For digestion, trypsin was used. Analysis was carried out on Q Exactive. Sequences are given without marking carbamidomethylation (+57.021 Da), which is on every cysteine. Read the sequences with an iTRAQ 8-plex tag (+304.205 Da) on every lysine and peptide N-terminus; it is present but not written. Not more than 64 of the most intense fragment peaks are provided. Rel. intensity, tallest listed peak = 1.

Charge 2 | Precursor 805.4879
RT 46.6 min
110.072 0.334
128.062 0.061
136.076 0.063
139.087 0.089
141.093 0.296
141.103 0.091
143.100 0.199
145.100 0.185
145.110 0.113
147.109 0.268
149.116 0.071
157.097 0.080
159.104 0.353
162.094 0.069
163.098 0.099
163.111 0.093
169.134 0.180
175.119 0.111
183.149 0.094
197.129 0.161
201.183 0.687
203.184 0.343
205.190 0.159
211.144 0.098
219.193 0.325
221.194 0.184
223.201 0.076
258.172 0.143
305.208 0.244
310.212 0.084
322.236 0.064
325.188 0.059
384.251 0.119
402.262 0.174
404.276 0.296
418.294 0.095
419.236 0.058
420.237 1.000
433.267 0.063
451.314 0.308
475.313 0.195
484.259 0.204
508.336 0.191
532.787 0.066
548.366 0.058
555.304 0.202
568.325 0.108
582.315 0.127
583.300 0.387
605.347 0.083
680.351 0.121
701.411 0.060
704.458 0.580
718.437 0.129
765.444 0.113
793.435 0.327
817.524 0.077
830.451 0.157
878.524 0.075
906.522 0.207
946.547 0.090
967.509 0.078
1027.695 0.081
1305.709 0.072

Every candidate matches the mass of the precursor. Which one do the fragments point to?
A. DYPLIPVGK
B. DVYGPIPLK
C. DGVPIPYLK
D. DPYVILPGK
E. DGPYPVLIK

A: DYPLIPVGK. b and y ions that find a matching peak: 8 for A, 2 for B, 2 for C, 4 for D and 2 for E.

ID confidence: 0.99
Peak labels: 420.237: b(1), 704.458: y(4), 583.300: b(2), 793.435: b(4), 451.314: y(1), 305.208: intact tag, 906.522: b(5), 555.304: a(2), 508.336: y(2), 680.351: b(3), 765.444: a(4), 310.212: int(IPV), 878.524: a(5), 136.076: Imm-Y